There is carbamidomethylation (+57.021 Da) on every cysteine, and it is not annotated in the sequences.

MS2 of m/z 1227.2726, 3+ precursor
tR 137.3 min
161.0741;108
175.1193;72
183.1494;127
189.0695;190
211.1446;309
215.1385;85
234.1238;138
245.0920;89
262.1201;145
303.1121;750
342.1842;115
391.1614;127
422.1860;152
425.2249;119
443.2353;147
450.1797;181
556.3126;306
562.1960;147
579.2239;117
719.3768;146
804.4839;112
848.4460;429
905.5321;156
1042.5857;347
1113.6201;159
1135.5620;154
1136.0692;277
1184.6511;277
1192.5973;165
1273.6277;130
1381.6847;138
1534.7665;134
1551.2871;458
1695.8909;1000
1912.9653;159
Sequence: GMNFEPLMTLYLTEQTDPDDLAAAHTSGLITSVK [0.90]
Modifications: none
Formula: C161H255N39O55S2
Precursor error: +4.4 ppm
Share of listed intensity explained: 89%
Backbone bonds with an ion: 12 of 33
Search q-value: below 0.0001
Protein match: Dihydroorotase (pyrC, Q5LQ43)
Protein's organism: Ruegeria pomeroyi
Neutral mass: 3678.796 Da
Fragment matches: 161.07 [a2], 183.15 [int PL-CO], 189.07 [b2], 211.14 [int PL], 215.14 [int TL], 234.12 [int NF-CO], 262.12 [int NF], 303.11 [b3], 342.18 [int PLM], 391.16 [int NFE], 422.19 [a4], 443.24 [int PLMT], 450.18 [b4], 556.31 [int PLMTL], 562.20 [b5-NH3], 579.22 [b5], 719.38 [int PLMTLY], 804.48 [y8], 848.45 [y17++], 905.53 [y9], 1042.59 [y10], 1113.62 [y11], 1135.56 [y22++], 1136.07 [y22++ isotope], 1184.65 [y12], 1273.63 [y24++], 1551.29 [y29++], 1695.89 [y17]

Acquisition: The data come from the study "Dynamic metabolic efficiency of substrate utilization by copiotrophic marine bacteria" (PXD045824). The study covers Alteromonas macleodii and Ruegeria pomeroyi DSS-3. Experimental condition: strain: DSS-3; material: cells; medium: acetate. Cleaved with trypsin. Measured on Orbitrap Fusion.